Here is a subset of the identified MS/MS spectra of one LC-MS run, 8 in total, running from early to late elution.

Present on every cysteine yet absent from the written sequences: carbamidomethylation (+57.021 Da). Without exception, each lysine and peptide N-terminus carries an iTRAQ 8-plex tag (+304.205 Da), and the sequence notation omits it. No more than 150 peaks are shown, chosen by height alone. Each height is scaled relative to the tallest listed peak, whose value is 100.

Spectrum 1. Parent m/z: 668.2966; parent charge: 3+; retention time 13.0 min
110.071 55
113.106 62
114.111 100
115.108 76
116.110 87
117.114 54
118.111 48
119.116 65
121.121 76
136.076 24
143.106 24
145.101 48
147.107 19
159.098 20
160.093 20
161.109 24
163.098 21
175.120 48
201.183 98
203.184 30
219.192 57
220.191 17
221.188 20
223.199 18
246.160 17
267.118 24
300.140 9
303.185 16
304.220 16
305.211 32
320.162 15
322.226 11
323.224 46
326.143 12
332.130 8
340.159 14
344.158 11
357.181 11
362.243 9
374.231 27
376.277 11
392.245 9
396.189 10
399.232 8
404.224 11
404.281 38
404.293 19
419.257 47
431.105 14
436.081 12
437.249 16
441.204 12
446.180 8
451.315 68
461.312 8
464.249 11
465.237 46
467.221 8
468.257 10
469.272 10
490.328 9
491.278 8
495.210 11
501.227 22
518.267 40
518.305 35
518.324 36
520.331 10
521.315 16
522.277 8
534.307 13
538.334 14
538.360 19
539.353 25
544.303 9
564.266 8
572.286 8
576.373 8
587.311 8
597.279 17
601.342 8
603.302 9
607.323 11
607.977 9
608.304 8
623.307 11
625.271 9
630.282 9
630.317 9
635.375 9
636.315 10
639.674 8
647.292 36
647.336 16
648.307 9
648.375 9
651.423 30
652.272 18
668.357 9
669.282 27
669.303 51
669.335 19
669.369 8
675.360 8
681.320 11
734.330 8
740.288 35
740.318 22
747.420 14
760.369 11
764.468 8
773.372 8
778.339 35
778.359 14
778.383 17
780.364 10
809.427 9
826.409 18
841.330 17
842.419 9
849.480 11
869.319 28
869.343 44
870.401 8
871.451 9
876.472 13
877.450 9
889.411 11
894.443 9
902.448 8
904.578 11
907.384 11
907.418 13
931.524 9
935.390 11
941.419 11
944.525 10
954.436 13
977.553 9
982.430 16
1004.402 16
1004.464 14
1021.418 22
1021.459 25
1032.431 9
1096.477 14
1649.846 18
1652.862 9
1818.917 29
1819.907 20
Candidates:
  CCDELNEMENTQR	99%
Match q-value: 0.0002; Residues whose order the peaks leave open: none
Ions assigned:
175.120: y(1)
303.185: y(2)
404.224: y(3)
518.267: y(4)
647.292: y(5)
778.359: y(6)
907.384: y(7)
1021.418: y(8)
465.237: b(1)
625.271: b(2)
740.288: b(3)
869.343: b(4)
982.430: b(5)
1096.477: b(6)
501.227: y(4)-17
630.282: y(5)-17
760.369: y(6)-18
889.411: y(7)-18
1004.402: y(8)-17
437.249: a(1)
597.279: a(2)
954.436: a(5)
326.143: NTQ-18 internal
344.158: NTQ internal
357.181: ELN internal
305.211: cleaved tag
113.106: reporter
114.111: reporter
115.108: reporter
116.110: reporter
117.114: reporter
118.111: reporter
119.116: reporter
121.121: reporter
648.307: y(5) iso1

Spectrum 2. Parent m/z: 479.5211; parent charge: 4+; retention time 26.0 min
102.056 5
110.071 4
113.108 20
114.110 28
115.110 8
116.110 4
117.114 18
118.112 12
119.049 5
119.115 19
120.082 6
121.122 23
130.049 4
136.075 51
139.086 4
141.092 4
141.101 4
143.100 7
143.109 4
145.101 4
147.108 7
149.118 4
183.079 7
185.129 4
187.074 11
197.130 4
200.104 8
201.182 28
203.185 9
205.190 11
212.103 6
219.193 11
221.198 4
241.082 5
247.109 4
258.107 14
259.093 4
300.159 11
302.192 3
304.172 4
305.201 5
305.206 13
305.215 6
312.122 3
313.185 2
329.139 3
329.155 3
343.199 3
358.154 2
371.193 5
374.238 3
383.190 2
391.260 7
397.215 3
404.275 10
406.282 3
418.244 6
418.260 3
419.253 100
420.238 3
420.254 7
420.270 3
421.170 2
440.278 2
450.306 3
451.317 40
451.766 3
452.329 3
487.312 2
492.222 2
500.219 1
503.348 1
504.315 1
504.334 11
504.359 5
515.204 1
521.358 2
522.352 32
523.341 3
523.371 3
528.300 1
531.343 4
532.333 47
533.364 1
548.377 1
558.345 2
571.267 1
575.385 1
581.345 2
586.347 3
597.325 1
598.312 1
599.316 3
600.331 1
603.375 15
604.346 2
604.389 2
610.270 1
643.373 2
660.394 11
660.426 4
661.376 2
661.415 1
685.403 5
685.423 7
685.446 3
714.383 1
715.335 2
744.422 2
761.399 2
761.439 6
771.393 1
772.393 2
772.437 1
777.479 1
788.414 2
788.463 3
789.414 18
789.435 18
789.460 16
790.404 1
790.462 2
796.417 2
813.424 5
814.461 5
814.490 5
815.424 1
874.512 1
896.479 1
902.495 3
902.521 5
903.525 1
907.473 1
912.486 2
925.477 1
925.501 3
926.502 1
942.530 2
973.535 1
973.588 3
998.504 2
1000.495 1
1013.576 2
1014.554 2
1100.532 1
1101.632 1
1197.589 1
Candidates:
  NLAGEIAQEYAK	99%
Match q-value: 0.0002; Residues whose order the peaks leave open: none
Ions assigned:
451.317: y(1)
522.352: y(2)
685.423: y(3)
814.461: y(4)
942.530: y(5)
1013.576: y(6)
419.253: b(1)
532.333: b(2)
603.375: b(3)
660.394: b(4)
789.435: b(5)
902.521: b(6)
973.535: b(7)
1101.632: b(8)
925.501: y(5)-17
586.347: b(3)-17
643.373: b(4)-17
772.393: b(5)-17
391.260: a(1)
504.334: a(2)
575.385: a(3)
761.439: a(5)
185.129: LA internal
187.074: GE internal
200.104: AQ internal
258.107: QE internal
300.159: GEI internal
313.185: IAQ internal
371.193: LAGE internal
421.170: QEY internal
102.056: immonium E
136.075: immonium Y
305.215: cleaved tag
113.108: reporter
114.110: reporter
115.110: reporter
116.110: reporter
117.114: reporter
118.112: reporter
119.115: reporter
121.122: reporter
420.254: b(1) iso1
604.389: b(3) iso1
903.525: b(6) iso1
926.502: y(5)-17 iso1

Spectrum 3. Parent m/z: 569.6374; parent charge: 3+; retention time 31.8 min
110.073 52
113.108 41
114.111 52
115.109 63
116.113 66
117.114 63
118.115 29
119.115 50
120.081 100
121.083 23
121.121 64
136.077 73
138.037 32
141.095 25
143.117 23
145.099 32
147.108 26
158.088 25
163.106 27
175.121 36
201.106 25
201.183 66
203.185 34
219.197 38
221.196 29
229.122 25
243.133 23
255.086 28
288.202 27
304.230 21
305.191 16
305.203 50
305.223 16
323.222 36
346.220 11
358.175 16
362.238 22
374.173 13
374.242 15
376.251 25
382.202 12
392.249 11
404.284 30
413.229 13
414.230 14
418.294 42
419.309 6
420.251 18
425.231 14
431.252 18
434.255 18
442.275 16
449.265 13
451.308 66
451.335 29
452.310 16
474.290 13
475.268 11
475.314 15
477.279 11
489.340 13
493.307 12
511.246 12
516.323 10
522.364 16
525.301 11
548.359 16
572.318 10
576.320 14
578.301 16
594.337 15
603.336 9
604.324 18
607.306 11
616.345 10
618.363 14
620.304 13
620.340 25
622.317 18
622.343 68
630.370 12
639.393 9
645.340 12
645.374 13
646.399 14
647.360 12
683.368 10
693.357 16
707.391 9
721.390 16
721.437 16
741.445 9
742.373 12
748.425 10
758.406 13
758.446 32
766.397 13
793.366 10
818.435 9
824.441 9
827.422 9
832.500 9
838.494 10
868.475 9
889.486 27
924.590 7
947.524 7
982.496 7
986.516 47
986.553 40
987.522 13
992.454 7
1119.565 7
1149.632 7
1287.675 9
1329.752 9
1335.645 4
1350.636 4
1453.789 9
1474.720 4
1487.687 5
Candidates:
  STEVPMIEVELR	99%
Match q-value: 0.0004; Residues whose order the peaks leave open: V9-E10
Ions assigned:
175.121: y(1)
288.202: y(2)
516.323: y(4)
645.340: y(5)
758.446: y(6)
889.486: y(7)
986.516: y(8)
392.249: b(1)
493.307: b(2)
622.343: b(3)
721.390: b(4)
818.435: b(5)
158.088: y(1)-17
741.445: y(6)-17
475.268: b(2)-18
604.324: b(3)-18
594.337: a(3)
113.108: reporter
114.111: reporter
115.109: reporter
116.113: reporter
117.114: reporter
118.115: reporter
119.115: reporter
121.121: reporter
987.522: y(8) iso1

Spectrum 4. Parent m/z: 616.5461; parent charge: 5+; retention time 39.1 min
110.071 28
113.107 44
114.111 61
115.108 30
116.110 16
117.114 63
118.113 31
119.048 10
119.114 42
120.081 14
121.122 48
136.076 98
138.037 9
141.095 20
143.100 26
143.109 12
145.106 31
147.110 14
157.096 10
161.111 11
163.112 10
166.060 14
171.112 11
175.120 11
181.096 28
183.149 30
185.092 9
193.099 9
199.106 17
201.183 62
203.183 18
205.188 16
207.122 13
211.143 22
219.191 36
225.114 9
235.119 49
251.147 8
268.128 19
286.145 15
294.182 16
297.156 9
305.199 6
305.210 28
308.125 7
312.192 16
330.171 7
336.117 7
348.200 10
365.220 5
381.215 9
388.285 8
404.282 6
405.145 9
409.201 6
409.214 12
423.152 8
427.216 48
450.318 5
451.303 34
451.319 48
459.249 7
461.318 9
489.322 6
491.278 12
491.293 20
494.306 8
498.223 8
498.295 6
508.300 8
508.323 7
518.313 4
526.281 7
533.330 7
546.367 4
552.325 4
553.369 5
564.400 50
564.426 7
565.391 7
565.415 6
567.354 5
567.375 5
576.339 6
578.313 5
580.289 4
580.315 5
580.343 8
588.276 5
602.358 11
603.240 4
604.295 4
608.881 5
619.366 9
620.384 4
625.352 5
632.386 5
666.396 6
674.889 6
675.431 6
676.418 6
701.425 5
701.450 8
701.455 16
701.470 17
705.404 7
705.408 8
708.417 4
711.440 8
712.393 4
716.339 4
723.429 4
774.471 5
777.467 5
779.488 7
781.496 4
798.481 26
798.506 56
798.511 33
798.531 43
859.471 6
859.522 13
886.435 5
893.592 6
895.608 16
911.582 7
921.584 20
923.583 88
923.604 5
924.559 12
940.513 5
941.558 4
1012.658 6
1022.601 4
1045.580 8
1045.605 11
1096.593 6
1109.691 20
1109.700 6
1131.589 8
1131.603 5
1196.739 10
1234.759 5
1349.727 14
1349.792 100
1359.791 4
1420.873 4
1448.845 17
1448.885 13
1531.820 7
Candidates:
  WKPLTDVVDGYSPTLPHLK	99%
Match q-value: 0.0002; Residues whose order the peaks leave open: P3-L4, D9-G10
Ions assigned:
451.319: y(1)
564.400: y(2)
701.455: y(3)
798.511: y(4)
911.582: y(5)
1012.658: y(6)
1109.700: y(7)
1196.739: y(8)
1359.791: y(9)
1531.820: y(11)
491.293: b(1)
923.583: b(2)
567.375: b(4)(2+)
1234.759: b(5)
1349.792: b(6)
1448.885: b(7)
774.471: b(8)(2+)
781.496: y(4)-17
498.295: y(6)-17(2+)
608.881: b(5)-18(2+)
666.396: b(6)-18(2+)
895.608: a(2)
1420.873: a(7)
294.182: PLT-18 internal
308.125: GYS internal
312.192: PLT internal
336.117: DGY internal
348.200: LPH internal
423.152: DGYS internal
427.216: PLTD internal
526.281: PLTDV internal
625.352: PLTDVV internal
110.071: immonium H
136.076: immonium Y
305.210: cleaved tag
113.107: reporter
114.111: reporter
115.108: reporter
116.110: reporter
117.114: reporter
118.113: reporter
119.114: reporter
121.122: reporter

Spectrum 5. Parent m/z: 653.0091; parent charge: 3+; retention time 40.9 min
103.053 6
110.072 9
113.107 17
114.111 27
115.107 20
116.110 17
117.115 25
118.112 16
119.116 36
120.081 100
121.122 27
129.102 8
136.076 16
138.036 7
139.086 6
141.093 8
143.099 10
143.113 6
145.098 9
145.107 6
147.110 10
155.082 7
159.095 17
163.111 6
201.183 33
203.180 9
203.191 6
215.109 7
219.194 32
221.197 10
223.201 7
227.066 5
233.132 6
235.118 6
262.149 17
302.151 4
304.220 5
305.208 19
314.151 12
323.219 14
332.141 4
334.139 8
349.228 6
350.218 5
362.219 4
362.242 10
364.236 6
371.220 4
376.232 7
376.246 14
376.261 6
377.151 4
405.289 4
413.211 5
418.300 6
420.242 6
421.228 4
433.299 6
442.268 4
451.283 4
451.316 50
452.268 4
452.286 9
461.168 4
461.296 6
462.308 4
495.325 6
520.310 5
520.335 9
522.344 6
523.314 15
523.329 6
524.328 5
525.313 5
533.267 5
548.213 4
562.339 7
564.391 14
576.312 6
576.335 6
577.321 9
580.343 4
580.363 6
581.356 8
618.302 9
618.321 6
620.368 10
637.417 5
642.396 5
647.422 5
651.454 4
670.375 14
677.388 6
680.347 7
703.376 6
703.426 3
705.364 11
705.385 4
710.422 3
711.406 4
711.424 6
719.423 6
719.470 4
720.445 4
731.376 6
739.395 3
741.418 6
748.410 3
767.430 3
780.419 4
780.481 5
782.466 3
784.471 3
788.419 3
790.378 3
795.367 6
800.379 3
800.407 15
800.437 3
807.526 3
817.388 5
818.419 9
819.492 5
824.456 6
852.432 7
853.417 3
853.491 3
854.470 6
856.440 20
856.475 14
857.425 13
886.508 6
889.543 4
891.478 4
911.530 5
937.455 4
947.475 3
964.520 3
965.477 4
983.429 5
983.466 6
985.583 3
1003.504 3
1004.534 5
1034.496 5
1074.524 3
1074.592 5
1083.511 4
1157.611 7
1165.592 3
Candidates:
  AFFADFATAM[Oxidation]IK	99%
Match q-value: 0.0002; Residues whose order the peaks leave open: none
Ions assigned:
451.316: y(1)
564.391: y(2)
711.424: y(3)
782.466: y(4)
442.268: y(5)(2+)
376.246: b(1)
523.314: b(2)
670.375: b(3)
741.418: b(4)
856.440: b(5)
1003.504: b(6)
1074.524: b(7)
433.299: y(1)-18
1157.611: b(8)-18
495.325: a(2)
642.396: a(3)
305.208: cleaved tag
113.107: reporter
114.111: reporter
115.107: reporter
116.110: reporter
117.115: reporter
118.112: reporter
119.116: reporter
121.122: reporter

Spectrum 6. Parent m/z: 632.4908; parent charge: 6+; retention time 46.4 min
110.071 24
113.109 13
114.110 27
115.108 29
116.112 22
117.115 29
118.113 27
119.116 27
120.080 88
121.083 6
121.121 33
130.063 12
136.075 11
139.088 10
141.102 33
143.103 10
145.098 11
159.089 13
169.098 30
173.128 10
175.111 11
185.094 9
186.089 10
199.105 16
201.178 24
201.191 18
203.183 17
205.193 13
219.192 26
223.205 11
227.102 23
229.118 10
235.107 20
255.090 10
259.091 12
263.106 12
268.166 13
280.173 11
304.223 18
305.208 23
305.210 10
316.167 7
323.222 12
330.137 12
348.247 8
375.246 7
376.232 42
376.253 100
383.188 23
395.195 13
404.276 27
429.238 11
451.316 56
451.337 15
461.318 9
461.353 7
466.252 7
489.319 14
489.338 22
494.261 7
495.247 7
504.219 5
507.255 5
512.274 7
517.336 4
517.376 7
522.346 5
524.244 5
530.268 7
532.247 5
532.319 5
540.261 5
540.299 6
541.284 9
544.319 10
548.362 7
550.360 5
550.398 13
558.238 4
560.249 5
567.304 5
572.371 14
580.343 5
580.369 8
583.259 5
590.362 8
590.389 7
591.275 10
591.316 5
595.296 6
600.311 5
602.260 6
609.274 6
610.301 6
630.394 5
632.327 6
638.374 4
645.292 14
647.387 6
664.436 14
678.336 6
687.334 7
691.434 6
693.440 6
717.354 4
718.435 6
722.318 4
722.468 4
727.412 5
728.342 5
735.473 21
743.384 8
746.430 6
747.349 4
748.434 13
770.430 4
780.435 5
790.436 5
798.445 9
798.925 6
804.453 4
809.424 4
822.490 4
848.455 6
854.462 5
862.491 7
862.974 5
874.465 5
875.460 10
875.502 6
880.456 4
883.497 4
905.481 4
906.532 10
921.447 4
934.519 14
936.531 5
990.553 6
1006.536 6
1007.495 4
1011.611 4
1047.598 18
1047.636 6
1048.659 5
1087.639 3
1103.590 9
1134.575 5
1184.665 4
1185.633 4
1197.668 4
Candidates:
  AITTGWLHPSINQFNPEPAVDFDTVANVK	90%
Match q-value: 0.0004; Residues whose order the peaks leave open: P9-N12, F14-E17, P18-D21, F22-V25
Ions assigned:
451.316: y(1)
550.398: y(2)
664.436: y(3)
735.473: y(4)
1197.668: y(8)
790.436: y(12)(2+)
376.253: b(1)
489.338: b(2)
590.389: b(3)
691.434: b(4)
748.434: b(5)
934.519: b(6)
1047.598: b(7)
1184.665: b(8)
798.445: b(12)(2+)
862.491: b(13)(2+)
647.387: y(3)-17
718.435: y(4)-17
590.362: y(8)-18(2+)
572.371: b(3)-18
348.247: a(1)
461.353: a(2)
906.532: a(6)
268.166: PAV internal
395.195: PEPA internal
494.261: GWLH internal
504.219: NQFN internal
530.268: PAVDF internal
645.292: PAVDFD internal
110.071: immonium H
159.089: immonium W
305.210: cleaved tag
113.109: reporter
114.110: reporter
115.108: reporter
116.112: reporter
117.115: reporter
118.113: reporter
119.116: reporter
121.121: reporter

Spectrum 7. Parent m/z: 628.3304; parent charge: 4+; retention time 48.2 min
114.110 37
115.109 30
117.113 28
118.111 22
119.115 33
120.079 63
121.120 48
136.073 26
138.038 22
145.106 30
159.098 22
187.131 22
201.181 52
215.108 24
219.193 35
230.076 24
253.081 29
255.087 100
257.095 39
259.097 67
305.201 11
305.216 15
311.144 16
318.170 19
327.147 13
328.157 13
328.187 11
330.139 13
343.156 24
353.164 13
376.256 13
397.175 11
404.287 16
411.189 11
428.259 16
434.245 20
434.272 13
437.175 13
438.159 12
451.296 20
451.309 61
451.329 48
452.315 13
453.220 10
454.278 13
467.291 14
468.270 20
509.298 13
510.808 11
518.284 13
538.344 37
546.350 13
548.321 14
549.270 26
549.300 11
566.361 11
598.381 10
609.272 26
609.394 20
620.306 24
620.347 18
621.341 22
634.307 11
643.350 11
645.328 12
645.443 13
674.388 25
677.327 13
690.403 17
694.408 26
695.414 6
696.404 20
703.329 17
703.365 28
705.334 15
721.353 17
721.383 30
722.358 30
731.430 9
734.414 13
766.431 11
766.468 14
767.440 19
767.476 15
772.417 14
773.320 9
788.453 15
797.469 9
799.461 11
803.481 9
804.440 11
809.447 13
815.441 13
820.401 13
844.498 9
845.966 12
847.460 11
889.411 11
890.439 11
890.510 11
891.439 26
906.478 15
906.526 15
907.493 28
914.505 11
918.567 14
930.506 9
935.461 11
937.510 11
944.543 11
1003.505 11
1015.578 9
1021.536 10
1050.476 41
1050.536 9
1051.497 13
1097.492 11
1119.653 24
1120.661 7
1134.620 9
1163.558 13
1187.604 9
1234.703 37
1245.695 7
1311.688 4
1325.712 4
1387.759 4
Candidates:
  EDATVDDLIDVIEGNRK	99%
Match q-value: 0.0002; Residues whose order the peaks leave open: E13-R16
Ions assigned:
451.309: y(1)
907.493: y(5)
454.278: y(5)(2+)
510.808: y(6)(2+)
1119.653: y(7)
1234.703: y(8)
674.388: y(9)(2+)
788.453: y(11)(2+)
845.966: y(12)(2+)
434.245: b(1)
549.270: b(2)
620.306: b(3)
721.353: b(4)
820.401: b(5)
935.461: b(6)
1050.476: b(7)
1163.558: b(8)
434.272: y(1)-17
890.510: y(5)-17
937.510: y(14)-17(2+)
703.365: b(4)-18
1021.536: b(16)-18(2+)
328.187: IDV internal
114.110: reporter
115.109: reporter
117.113: reporter
118.111: reporter
119.115: reporter
121.120: reporter
452.315: y(1) iso1
1051.497: b(7) iso1
1120.661: y(7) iso1

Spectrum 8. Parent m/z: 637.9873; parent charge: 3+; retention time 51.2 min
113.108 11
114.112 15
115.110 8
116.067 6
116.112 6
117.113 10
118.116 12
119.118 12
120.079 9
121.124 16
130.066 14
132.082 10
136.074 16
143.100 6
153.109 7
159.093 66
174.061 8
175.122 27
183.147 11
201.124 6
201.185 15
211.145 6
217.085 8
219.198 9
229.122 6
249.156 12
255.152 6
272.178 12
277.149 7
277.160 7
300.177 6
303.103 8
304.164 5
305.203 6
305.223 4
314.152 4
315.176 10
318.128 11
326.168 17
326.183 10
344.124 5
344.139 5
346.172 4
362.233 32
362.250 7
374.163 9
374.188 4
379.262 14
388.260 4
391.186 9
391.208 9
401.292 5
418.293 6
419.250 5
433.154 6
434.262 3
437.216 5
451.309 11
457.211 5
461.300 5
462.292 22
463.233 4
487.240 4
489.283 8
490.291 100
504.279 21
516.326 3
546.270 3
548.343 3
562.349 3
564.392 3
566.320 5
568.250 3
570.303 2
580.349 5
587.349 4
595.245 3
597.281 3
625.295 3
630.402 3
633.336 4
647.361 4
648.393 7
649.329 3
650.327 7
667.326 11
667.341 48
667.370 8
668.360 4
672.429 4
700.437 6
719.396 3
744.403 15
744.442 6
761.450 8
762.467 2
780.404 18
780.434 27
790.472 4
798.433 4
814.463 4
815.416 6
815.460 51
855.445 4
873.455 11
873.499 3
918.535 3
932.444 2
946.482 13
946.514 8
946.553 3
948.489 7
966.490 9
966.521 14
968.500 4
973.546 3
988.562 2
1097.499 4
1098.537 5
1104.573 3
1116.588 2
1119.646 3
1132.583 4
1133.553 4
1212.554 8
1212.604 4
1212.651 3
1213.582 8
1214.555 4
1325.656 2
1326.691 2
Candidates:
  GQPLDMWLYISER	99%
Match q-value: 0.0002; Residues whose order the peaks leave open: none
Ions assigned:
175.122: y(1)
304.164: y(2)
391.186: y(3)
504.279: y(4)
667.341: y(5)
780.434: y(6)
966.490: y(7)
1212.554: y(9)
1325.656: y(10)
362.233: b(1)
490.291: b(2)
587.349: b(3)
700.437: b(4)
815.460: b(5)
946.482: b(6)
1132.583: b(7)
374.163: y(3)-17
487.240: y(4)-17
649.329: y(5)-18
650.327: y(5)-17
948.489: y(7)-18
570.303: b(3)-17
798.433: b(5)-17
462.292: a(2)
672.429: a(4)
1104.573: a(7)
183.147: PL-28 internal
201.124: IS internal
211.145: PL internal
217.085: SE internal
229.122: LD internal
249.156: LY-28 internal
272.178: WL-28 internal
277.160: LY internal
300.177: WL internal
318.128: MW internal
326.168: PLD internal
433.154: DMW internal
457.211: PLDM internal
463.233: WLY internal
136.074: immonium Y
159.093: immonium W
113.108: reporter
114.112: reporter
115.110: reporter
116.112: reporter
117.113: reporter
118.116: reporter
119.118: reporter

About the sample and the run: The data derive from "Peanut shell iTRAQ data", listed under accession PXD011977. Origin (species): Arachis hypogaea. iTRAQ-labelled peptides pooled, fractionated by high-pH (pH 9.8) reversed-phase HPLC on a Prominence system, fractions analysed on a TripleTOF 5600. The sample was digested using trypsin. MS used: TripleTOF 5600.